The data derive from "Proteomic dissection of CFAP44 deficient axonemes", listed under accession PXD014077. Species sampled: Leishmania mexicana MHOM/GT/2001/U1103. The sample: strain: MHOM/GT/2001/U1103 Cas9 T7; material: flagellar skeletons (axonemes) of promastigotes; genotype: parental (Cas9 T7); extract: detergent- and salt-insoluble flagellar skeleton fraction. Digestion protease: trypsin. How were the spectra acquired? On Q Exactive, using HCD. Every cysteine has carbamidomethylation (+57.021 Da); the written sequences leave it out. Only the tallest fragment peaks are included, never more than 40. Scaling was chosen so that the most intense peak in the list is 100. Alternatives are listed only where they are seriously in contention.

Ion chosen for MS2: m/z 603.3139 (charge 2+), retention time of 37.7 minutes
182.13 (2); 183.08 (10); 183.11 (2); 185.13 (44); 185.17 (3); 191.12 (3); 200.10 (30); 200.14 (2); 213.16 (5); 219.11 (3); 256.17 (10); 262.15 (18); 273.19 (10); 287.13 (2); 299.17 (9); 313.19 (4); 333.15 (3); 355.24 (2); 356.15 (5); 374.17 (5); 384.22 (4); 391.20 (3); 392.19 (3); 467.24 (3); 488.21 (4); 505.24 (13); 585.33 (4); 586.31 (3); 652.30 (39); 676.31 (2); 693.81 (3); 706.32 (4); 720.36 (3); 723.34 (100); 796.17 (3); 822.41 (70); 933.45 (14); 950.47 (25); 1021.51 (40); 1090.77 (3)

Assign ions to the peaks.
b2 185.13
AF-28 internal 191.12
AQ internal 200.10
AF internal 219.11
b3 256.17
y2-17 287.13
AQV internal 299.17
LAQ internal 313.19
y3-17 374.17
b4 384.22
y3 391.20
y4-17 488.21
y4 505.24
y5 652.30
y6-17 706.32
y6 723.34
y7 822.41
y8-17 933.45
y8 950.47
y9 1021.51

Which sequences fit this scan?
ALAQVAFNSER (prob. 0.90)

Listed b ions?
b2, b3 and b4.

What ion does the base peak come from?
mz=723.34; ion=y6; description=the last 6 residues (AFNSER), charge 1+

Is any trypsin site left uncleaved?
None present.

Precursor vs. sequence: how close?
The expected m/z is 603.3173, making the error -5.6 ppm.